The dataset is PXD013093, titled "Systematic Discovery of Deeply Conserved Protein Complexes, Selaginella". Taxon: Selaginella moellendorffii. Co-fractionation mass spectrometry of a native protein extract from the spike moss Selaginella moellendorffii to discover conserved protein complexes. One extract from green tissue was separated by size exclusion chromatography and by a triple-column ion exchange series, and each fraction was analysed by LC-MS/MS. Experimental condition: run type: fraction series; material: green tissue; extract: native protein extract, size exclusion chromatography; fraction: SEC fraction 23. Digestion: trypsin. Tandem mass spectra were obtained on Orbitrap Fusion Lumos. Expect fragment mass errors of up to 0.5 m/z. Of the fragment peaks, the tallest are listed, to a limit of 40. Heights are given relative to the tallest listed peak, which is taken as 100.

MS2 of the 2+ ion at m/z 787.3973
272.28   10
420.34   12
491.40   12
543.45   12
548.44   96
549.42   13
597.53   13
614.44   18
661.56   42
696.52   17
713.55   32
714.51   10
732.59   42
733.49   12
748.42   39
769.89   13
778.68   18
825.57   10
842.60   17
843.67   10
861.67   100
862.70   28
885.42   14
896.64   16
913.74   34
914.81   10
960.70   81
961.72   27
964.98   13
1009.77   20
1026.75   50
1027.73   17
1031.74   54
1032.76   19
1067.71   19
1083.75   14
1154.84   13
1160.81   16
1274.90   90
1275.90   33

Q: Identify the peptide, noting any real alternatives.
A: WINEAVEAIGADASK
Estimated confidence: firm

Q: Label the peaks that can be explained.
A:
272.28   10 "a2"
420.34   12 "y4"
491.40   12 "y5"
543.45   12 "b4"
548.44   96 "y6"
549.42   13 "y6 M+1"
597.53   13 "b5-NH3"
614.44   18 "b5"
661.56   42 "y7"
696.52   17 "b6-NH3"
713.55   32 "b6"
714.51   10 "b6 M+1"
732.59   42 "y8"
733.49   12 "y8 M+1"
748.42   39 "n/a"
769.89   13 "n/a"
778.68   18 "p-H2O++"
825.57   10 "b7-NH3"
842.60   17 "b7"
843.67   10 "b7 M+1"
861.67   100 "y9"
862.70   28 "y9 M+1"
885.42   14 "n/a"
896.64   16 "b8-NH3"
913.74   34 "b8"
914.81   10 "b8 M+1"
960.70   81 "y10"
961.72   27 "y10 M+1"
964.98   13 "n/a"
1009.77   20 "b9-NH3"
1026.75   50 "b9"
1027.73   17 "b9 M+1"
1031.74   54 "y11"
1032.76   19 "y11 M+1"
1067.71   19 "n/a"
1083.75   14 "b10"
1154.84   13 "b11"
1160.81   16 "y12"
1274.90   90 "y13"
1275.90   33 "y13 M+1"

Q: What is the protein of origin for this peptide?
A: Citrate synthase (SELMODRAFT_228235, D8RSK2), residues 314 to 328; it is shared, with other genes numbering 1.

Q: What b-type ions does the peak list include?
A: b4, b5, b6, b7, b8, b9, b10 and b11.

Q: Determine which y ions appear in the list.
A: y4, y5, y6, y7, y8, y9, y10, y11, y12 and y13.

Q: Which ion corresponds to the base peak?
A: Peak at m/z 861.67, assigned y9: the last 9 residues (EAIGADASK), charge 1+.